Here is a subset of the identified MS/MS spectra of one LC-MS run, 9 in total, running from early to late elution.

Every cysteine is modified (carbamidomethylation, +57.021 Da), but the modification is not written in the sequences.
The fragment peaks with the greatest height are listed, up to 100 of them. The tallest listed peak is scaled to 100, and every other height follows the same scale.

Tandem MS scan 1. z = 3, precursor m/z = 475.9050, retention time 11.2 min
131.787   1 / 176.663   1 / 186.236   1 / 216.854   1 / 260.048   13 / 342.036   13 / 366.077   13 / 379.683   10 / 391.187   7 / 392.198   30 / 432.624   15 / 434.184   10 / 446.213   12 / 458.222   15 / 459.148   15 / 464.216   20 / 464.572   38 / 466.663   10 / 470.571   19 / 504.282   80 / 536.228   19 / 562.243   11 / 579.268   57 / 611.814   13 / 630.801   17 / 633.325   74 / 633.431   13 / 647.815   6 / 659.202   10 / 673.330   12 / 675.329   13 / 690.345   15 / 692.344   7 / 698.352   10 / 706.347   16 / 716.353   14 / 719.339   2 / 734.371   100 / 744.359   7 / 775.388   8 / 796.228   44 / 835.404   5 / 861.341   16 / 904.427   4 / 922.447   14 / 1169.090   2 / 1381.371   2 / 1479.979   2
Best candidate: ANHQQLTELTDR [90%]
Theoretical neutral mass: 1424.7008 Da; Explained intensity: 48%; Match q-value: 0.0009; Order not shown by the fragments: A1-Q5, L9-R12
Marked peaks: y4 (504.282) | y5 (633.325) | y6 (734.371) | b5 (579.268) | b6 (692.344) | b8 (922.447) | y6-H2O (716.353) | y10-H2O++ (611.814) | b4-NH3 (434.184) | b5-NH3 (562.243) | b6-NH3 (675.329) | b7-H2O (775.388) | b8-H2O (904.427)

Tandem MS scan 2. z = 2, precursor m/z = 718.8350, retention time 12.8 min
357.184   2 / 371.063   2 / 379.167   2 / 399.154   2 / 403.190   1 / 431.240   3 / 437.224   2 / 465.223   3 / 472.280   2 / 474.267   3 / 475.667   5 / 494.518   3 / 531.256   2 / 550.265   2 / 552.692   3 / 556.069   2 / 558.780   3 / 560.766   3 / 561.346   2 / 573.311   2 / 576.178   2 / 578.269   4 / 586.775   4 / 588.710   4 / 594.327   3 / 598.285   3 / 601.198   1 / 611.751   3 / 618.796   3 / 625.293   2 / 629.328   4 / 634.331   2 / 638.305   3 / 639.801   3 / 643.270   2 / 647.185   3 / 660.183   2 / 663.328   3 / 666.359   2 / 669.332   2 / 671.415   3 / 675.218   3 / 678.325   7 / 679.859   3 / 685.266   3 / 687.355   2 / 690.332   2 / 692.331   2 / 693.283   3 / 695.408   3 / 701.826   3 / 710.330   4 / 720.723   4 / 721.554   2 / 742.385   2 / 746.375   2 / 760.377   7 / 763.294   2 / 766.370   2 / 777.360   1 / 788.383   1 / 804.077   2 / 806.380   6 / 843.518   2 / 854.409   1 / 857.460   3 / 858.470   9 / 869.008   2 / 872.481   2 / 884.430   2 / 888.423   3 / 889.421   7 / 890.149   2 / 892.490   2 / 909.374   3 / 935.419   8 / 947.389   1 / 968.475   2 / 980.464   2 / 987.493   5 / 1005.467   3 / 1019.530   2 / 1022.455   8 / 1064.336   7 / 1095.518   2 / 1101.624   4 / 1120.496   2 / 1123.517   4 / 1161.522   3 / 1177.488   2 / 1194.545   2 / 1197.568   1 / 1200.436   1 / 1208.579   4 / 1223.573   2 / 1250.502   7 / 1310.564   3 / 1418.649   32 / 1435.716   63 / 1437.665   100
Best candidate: LEATSEEVM[Oxidation]NAAR [90%]
Theoretical neutral mass: 1435.6613 Da; Explained intensity: 9%; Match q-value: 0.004; Order not shown by the fragments: L1-E2, E7-V8, A11-R13
Marked peaks: y4 (431.240) | y5 (578.269) | y7 (806.380) | y8 (935.419) | y9 (1022.455) | y10 (1123.517) | y11 (1194.545) | b10 (1120.496) | y7-CH4SO (742.385) | y7-H2O (788.383) | precursor-NH3++ (710.330)

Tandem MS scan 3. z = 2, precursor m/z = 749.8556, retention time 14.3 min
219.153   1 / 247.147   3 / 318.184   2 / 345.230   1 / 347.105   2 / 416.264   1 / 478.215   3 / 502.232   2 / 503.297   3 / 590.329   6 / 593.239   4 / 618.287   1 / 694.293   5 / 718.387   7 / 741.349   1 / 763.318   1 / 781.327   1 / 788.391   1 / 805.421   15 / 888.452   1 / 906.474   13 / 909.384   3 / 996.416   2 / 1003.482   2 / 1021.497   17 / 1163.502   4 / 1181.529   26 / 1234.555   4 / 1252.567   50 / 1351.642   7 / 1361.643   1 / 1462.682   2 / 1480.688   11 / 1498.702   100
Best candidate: FVACDTSQSSAGLR [99%]
Theoretical neutral mass: 1497.6882 Da; Explained intensity: 93%; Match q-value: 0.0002; Taxon: Phytophthora nicotianae; Order not shown by the fragments: G12-R14
Marked peaks: y3 (345.230) | y4 (416.264) | y5 (503.297) | y6 (590.329) | y7 (718.387) | y8 (805.421) | y9 (906.474) | y10 (1021.497) | y11 (1181.529) | y12 (1252.567) | y13 (1351.642) | b2 (247.147) | b3 (318.184) | b4 (478.215) | b5 (593.239) | b6 (694.293) | b7 (781.327) | b8 (909.384) | b9 (996.416) | y8-NH3 (788.391) | y9-H2O (888.452) | y10-H2O (1003.482) | y12-H2O (1234.555) | b7-H2O (763.318) | a2 (219.153) | precursor-NH3++ (741.349) | precursor (1498.702) | internal ACD (347.105)

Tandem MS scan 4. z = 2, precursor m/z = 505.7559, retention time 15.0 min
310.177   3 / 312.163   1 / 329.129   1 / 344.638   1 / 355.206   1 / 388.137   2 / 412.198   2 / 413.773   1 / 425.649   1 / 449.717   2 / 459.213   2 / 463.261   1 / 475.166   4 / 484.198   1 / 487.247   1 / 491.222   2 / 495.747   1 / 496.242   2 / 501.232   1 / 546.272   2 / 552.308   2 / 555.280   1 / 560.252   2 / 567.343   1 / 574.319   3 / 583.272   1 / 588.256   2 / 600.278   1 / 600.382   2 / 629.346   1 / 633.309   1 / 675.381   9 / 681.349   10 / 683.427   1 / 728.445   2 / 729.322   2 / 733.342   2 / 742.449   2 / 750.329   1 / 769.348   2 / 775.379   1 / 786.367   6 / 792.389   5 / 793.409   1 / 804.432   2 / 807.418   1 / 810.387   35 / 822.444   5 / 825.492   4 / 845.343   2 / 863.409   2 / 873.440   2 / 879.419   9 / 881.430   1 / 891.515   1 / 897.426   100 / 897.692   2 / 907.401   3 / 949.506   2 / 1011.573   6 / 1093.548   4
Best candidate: ISEEELYK [99%]
Theoretical neutral mass: 1009.4968 Da; Explained intensity: 61%; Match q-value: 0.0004; Order not shown by the fragments: Y7-K8
Marked peaks: y2 (310.177) | y4 (552.308) | y5 (681.349) | y6 (810.387) | y7 (897.426) | b4 (459.213) | b5 (588.256) | y6-H2O (792.389) | y7-H2O (879.419) | b3-H2O (312.163) | internal EEE (388.137)

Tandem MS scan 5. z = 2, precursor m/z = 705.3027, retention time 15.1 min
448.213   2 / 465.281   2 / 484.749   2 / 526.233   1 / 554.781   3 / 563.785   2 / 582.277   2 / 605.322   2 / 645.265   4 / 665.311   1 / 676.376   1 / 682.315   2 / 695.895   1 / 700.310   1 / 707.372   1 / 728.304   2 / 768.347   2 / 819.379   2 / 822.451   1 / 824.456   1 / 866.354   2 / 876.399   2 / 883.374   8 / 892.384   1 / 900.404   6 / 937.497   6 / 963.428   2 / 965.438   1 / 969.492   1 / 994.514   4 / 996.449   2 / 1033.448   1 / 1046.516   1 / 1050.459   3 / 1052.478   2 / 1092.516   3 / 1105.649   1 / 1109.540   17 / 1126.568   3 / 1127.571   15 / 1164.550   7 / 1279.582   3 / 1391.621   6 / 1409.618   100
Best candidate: MDLSSGHFSASDR [90%]
Theoretical neutral mass: 1408.6041 Da; Explained intensity: 51%; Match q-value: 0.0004; Order not shown by the fragments: M1-D2, F8-S9, S11-R13
Marked peaks: y4 (448.213) | y6 (682.315) | y7 (819.379) | y8 (876.399) | y9 (963.428) | y10 (1050.459) | y11++ (582.277) | b7 (728.304) | b10 (1033.448) | a7 (700.310) | precursor (1409.618)

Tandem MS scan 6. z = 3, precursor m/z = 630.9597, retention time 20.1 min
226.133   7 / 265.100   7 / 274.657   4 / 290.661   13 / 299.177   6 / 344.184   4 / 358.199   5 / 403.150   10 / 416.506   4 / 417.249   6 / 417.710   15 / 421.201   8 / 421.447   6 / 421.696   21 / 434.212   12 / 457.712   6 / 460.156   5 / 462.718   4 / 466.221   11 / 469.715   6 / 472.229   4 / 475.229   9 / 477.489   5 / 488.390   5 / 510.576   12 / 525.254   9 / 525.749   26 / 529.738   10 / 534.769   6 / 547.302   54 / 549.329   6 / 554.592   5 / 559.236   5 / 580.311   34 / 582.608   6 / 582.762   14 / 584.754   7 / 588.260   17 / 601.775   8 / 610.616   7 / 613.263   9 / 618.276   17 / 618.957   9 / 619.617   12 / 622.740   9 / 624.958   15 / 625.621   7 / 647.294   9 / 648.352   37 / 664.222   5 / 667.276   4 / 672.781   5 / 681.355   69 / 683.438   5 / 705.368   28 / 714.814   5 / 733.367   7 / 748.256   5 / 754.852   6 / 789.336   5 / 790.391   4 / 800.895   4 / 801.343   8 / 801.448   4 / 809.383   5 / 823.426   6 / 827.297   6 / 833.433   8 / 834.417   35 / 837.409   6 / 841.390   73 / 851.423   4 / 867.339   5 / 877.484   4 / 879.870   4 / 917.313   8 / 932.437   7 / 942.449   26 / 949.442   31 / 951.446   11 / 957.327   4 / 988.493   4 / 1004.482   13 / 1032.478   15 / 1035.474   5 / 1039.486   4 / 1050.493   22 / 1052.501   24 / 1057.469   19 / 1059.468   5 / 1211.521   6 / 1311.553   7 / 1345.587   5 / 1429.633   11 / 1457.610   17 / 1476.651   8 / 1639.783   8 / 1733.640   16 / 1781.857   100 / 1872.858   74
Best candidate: RNYLTGEDTCTYEIR [99%]
Theoretical neutral mass: 1889.8578 Da; Explained intensity: 49%; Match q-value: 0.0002; Order not shown by the fragments: R1-Y3, E13-R15
Marked peaks: y3 (417.249) | y4 (580.311) | y4++ (290.661) | y5 (681.355) | y6 (841.390) | y6++ (421.201) | y7 (942.449) | y8 (1057.469) | y11++ (672.781) | b3 (434.212) | b4 (547.302) | b5 (648.352) | b6 (705.368) | b7 (834.417) | b7++ (417.710) | b8 (949.442) | b8++ (475.229) | b9 (1050.493) | b9++ (525.749) | b11 (1311.553) | y7-H2O++ (462.718) | y9-H2O++ (584.754) | y10-H2O++ (613.263) | b6-H2O++ (344.184) | b8-H2O++ (466.221) | b9-H2O (1032.478) | b11-H2O++ (647.294) | b12-NH3 (1457.610) | precursor-H2O+++ (624.958) | internal TGED (403.150)

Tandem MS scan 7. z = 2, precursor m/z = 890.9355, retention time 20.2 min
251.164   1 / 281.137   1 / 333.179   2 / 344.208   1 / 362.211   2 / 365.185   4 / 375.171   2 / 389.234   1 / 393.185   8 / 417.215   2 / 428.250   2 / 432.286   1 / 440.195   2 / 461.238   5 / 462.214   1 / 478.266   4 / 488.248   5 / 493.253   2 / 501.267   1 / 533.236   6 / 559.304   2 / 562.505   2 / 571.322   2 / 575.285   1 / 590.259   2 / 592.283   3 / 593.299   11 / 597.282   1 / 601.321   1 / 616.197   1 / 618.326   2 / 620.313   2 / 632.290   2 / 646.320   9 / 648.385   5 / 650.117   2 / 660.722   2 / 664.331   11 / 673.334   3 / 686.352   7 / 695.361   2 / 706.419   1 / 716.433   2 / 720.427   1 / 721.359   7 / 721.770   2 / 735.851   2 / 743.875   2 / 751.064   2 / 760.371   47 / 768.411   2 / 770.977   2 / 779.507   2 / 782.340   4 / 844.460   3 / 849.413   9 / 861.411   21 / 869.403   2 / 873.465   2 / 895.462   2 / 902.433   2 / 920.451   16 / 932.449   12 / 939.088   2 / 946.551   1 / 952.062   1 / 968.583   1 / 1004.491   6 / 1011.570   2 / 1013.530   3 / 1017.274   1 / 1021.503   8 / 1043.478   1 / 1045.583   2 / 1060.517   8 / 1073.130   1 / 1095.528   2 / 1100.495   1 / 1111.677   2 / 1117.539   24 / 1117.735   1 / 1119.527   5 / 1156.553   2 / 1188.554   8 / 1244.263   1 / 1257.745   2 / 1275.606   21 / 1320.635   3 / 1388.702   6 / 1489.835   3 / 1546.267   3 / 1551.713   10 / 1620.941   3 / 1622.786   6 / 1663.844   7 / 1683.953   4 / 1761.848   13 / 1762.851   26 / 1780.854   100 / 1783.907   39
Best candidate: SAAYLSAGQATPAMQDAK [99%]
Theoretical neutral mass: 1779.8461 Da; Explained intensity: 61%; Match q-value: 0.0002; Order not shown by the fragments: S1-A2, A3-Y4, P12-A13, D16-K18
Marked peaks: y3 (333.179) | y4 (461.238) | y5 (592.283) | y7 (760.371) | y8 (861.411) | y9 (932.449) | y10 (1060.517) | y11 (1117.539) | y12 (1188.554) | y13 (1275.606) | y14 (1388.702) | y16 (1622.786) | b4 (393.185) | b6 (593.299) | b7 (664.331) | b8 (721.359) | b9 (849.413) | b10 (920.451) | b11 (1021.503) | b14 (1320.635) | y10-NH3 (1043.478) | y11-NH3 (1100.495) | b4-H2O (375.171) | b5-H2O (488.248) | b6-H2O (575.285) | b7-H2O (646.320) | b10-H2O (902.433) | b11-NH3 (1004.491) | a4 (365.185) | precursor (1780.854)

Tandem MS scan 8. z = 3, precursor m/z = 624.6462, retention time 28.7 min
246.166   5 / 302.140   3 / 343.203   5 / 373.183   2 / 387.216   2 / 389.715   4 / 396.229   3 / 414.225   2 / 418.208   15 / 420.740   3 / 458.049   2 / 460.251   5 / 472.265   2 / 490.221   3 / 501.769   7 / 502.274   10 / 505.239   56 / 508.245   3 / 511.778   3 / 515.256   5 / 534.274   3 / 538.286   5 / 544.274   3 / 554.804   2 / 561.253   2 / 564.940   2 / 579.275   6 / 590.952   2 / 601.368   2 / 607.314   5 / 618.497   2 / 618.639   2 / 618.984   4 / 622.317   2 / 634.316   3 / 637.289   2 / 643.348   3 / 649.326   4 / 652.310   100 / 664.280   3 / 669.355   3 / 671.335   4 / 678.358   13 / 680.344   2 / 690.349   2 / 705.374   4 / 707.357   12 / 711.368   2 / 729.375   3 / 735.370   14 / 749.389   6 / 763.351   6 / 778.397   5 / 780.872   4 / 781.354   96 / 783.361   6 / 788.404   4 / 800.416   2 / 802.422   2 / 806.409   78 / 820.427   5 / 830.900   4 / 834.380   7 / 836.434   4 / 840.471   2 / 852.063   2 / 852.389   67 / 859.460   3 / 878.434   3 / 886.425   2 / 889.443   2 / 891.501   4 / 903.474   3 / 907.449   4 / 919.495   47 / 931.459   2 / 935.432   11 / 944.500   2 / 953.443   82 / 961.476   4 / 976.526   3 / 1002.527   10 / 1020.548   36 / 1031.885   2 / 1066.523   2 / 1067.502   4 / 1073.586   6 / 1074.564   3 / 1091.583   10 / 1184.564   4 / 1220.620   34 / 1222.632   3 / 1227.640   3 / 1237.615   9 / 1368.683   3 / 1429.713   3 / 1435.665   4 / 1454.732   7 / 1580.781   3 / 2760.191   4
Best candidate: YKTDVAGAITAEFSGDAR [99%]
Theoretical neutral mass: 1870.9061 Da; Explained intensity: 75%; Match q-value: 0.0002; Order not shown by the fragments: Y1-K2, T3-D4, G15-R18
Marked peaks: y4 (418.208) | y5 (505.239) | y6 (652.310) | y7 (781.354) | y8 (852.389) | y9 (953.443) | y10 (1066.523) | y16 (1580.781) | b4 (508.245) | b5 (607.314) | b6 (678.358) | b7 (735.370) | b8 (806.409) | b9 (919.495) | b9++ (460.251) | b10 (1020.548) | b11 (1091.583) | b12 (1220.620) | b14 (1454.732) | y7-H2O (763.351) | y8-H2O (834.380) | y9-H2O (935.432) | b8-H2O (788.404) | b10-H2O (1002.527) | b10-H2O++ (501.769) | b11-H2O (1073.586) | b11-NH3 (1074.564) | a9 (891.501) | precursor-H2O+++ (618.639) | internal GAIT (343.203)

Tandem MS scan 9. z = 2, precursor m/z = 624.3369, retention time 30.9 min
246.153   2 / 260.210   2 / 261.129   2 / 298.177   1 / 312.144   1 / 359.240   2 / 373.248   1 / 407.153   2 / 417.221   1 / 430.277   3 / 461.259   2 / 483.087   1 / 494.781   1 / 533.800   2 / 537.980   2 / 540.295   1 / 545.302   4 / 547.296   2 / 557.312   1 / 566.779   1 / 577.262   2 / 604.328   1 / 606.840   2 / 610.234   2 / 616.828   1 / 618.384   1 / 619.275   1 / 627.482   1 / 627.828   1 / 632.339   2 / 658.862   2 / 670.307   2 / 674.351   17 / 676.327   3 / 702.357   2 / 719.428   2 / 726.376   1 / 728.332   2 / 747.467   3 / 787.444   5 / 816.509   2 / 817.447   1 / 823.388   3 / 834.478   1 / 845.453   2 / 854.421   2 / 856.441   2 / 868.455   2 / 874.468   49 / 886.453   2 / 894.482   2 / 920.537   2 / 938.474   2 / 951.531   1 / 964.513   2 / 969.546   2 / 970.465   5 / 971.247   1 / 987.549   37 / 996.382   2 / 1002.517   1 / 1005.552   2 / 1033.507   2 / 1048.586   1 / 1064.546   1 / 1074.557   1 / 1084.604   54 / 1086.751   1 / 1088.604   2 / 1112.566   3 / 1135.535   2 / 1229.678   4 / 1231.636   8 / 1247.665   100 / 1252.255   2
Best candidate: YPLSLEDAIAR [99%]
Theoretical neutral mass: 1246.6558 Da; Explained intensity: 71%; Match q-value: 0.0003; Order not shown by the fragments: A10-R11
Marked peaks: y2 (246.153) | y3 (359.240) | y4 (430.277) | y5 (545.302) | y6 (674.351) | y7 (787.444) | y8 (874.468) | y9 (987.549) | y10 (1084.604) | b9 (1002.517) | y8-H2O (856.441) | y9-H2O (969.546) | y10-H2O++ (533.800) | precursor (1247.665) | internal PLS (298.177)

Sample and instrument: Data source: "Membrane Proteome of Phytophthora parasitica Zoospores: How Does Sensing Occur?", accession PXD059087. This one is from Phytophthora nicotianae. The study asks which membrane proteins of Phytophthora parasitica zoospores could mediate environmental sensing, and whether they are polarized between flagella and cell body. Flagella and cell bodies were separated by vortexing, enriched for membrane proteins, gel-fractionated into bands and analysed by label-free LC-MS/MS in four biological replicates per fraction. Conditions of this sample: material: zoospore flagella membrane fraction; time: zoospore stage; medium: V8 liquid medium, then 2% water agar for 7 days, zoospores released in water; extract: membrane-enriched (Mem-PER), SDS-PAGE gel band in-gel tryptic digest. Enzyme: trypsin. Spectrometer: timsTOF Pro.